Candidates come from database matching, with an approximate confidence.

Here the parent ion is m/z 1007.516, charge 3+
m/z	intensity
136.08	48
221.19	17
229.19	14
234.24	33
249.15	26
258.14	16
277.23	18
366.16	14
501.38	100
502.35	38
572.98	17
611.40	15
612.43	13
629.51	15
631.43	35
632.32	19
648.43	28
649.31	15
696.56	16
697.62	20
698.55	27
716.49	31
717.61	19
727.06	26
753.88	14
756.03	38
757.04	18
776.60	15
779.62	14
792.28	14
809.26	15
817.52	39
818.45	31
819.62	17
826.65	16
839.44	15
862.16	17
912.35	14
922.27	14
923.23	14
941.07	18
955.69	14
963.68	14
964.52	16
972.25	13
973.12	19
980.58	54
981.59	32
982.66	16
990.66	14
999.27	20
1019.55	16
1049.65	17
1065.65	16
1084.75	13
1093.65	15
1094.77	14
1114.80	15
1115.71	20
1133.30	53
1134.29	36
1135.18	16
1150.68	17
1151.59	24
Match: YIVEVVNHNLNVSSTAEGLYTSQPGISK at M+1, probability 0.40; or YIVEVVN[+0.9840]HNLNVSSTAEGLYTSQPGISK, probability 0.35; or YIVEVVNHNLN[+0.9840]VSSTAEGLYTSQPGISK, probability 0.05; or YIVEVVNHN[+0.9840]LNVSSTAEGLYTSQPGISK, probability 0.05; or another sequence or form, probability 0.15
Fragment ions, assuming the first:
136.08,immonium Y
234.24,y2
249.15,a2
277.23,b2
501.38,y5
502.35,y5 iso1
611.40,y6-H2O
629.51,y6
648.43,b11^2
716.49,y7
817.52,y8 or b7
826.65,b15-H2O^2
839.44,y24^3
862.16,b16-H2O^2
980.58,y9
981.59,y9 iso1
1093.65,y10
1150.68,y11

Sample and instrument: The proteins had been digested by trypsin. The spectra come from Orbitrap Fusion, and fragmentation was by HCD. Low-resolution MS/MS; allow 0.5 m/z on fragment masses.